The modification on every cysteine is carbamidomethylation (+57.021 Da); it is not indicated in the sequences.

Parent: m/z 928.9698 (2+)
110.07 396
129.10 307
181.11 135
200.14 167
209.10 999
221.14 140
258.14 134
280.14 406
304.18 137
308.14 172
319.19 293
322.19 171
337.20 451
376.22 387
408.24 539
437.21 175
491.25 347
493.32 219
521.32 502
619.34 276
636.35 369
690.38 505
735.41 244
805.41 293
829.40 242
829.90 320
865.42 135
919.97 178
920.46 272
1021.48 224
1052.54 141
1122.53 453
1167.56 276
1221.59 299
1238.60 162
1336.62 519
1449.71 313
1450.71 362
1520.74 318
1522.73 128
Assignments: y3 = 376.22 | y4 = 491.25 | y5 = 619.34 | y6 = 690.38 | y7 = 805.41 | y9 = 1021.48 | y10 = 1122.53 | y11 = 1221.59 | y12 = 1336.62 | y13 = 1449.71 | y14 = 1520.74 | y15++ = 829.40 | b2 = 200.14 | b3 = 337.20 | b4 = 408.24 | b5 = 521.32 | b6 = 636.35 | b7 = 735.41 | b10 = 1052.54 | b11 = 1167.56 | b12 = 1238.60 | y1-H2O = 129.10 | y2-NH3 = 258.14 | b3-H2O = 319.19 | a5 = 493.32 | parent-H2O++ = 919.97 | parent-NH3++ = 920.46 | internal-AH-CO = 181.11 | internal-AH = 209.10 | internal-AHA = 280.14 | internal-HAI = 322.19 | internal-HAID = 437.21 | immonium H = 110.07 | y15++ 13C = 829.90 | y13 13C = 1450.71
Putative IDs:
1. KAHAIDVTTDDAKDTQK (near certain, 99%)
PTMs: none; Formula: C77H129N23O30; Precursor error: -1.4 ppm; Matched intensity: 94%; Cleavages seen: 12 of 16; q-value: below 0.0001; Neutral mass: 1855.925 Da

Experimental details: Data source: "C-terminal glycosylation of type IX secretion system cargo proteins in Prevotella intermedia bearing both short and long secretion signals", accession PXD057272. Organism: Prevotella intermedia ATCC 25611 = DSM 20706. Experimental condition: strain: ATCC 25611; medium: brain-heart infusion and tryptic soy broth with hemin, vitamin K and cysteine; time: 24 h growth. Cleaved with trypsin. Tandem mass spectra were obtained on Orbitrap Fusion Lumos.